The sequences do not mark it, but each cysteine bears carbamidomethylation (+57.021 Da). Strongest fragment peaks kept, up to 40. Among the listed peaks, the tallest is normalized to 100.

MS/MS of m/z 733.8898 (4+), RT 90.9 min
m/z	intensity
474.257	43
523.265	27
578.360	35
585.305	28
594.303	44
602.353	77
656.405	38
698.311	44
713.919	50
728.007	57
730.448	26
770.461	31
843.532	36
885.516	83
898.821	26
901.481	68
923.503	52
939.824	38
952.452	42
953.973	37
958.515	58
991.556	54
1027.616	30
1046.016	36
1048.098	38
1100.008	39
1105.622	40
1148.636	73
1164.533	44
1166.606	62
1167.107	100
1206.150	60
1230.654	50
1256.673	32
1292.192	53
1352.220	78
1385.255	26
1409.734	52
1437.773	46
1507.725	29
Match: VDEIKKISPKGVDIVMDPLGGSDTAKGY (prob. 0.99)
Formula: C129H214N32O43S | Theoretical neutral mass: 2931.5263 Da | Mass error: +1.3 ppm | Explained intensity: 73% | Bonds covered: 20 of 27 | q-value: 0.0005 | Organism: Homo sapiens | Neutral mass: 2931.530 Da
Fragment annotation: {"c4": 474.257, "z5": 523.265, "c10(2+)": 578.360, "c5": 602.353, "c12(2+)": 656.405, "c13(2+)": 713.919, "c6": 730.448, "c14(2+)": 770.461, "c7": 843.532, "c16(2+)": 885.516, "b26(3+)": 898.821, "z26(3+)": 901.481, "c27(3+)": 923.503, "z27(3+)": 939.824, "z10": 952.452, "z19(2+)": 953.973, "c18(2+)": 991.556, "c9": 1027.616, "z21(2+)": 1046.016, "c19(2+)": 1048.098, "c22(2+)": 1148.636, "z12": 1164.533, "z23(2+)": 1166.606, "z23(2+) M+1": 1167.107, "c23(2+)": 1206.150, "z24(2+)": 1230.654, "c24(2+)": 1256.673, "c25(2+)": 1292.192, "z15": 1507.725}

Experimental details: Taxonomy: Homo sapiens. Sample details: method: Orbitrap Fusion Lumos, chymotrypsin digest, EThcD. Digest: chymotrypsin. Ions fragmented via EThcD.